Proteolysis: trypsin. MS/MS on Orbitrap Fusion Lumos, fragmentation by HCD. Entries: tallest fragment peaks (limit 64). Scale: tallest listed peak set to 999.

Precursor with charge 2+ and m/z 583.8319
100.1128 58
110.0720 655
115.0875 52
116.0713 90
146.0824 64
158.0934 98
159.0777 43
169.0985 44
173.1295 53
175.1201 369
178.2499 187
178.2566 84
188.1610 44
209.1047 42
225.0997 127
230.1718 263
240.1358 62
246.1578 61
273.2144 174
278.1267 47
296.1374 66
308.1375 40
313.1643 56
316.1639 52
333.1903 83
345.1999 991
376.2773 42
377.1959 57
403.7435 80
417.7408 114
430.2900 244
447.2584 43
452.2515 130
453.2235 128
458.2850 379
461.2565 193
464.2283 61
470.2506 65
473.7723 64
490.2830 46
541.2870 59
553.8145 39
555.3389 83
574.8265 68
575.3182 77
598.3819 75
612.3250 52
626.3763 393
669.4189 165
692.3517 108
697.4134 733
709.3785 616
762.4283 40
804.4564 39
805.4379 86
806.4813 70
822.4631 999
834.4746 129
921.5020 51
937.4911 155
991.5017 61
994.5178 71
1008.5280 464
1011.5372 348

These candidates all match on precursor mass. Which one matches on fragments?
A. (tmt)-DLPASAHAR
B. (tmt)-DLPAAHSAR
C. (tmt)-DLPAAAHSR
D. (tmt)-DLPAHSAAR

B

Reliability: secure, 99%
Interpreted peaks:
- y1, 175.1201
- y2, 246.1578
- y3, 333.1903
- y4, 470.2506
- y5, 541.2870
- y6, 612.3250
- y7, 709.3785
- y8, 822.4631
- b1, 345.1999
- b2, 458.2850
- b3, 555.3389
- b4, 626.3763
- b5, 697.4134
- b6, 834.4746
- b6(2+), 417.7408
- b7, 921.5020
- b7(2+), 461.2565
- y1-17, 158.0934
- y3-17, 316.1639
- y4-17, 453.2235
- y7-17, 692.3517
- y8-18, 804.4564
- y8-17, 805.4379
- b7-18(2+), 452.2515
- a2, 430.2900
- a4, 598.3819
- a5, 669.4189
- a6, 806.4813
- precursor-18(2+), 574.8265
- precursor-17(2+), 575.3182
- internal SA, 159.0777
- internal PA, 169.0985
- internal AH, 209.1047
- internal HS, 225.0997
- internal PAA, 240.1358
- internal AHS-18, 278.1267
- internal AHS, 296.1374
- internal PAAH, 377.1959
- internal PAAHS, 464.2283
- immonium H, 110.0720
- intact tag, 230.1718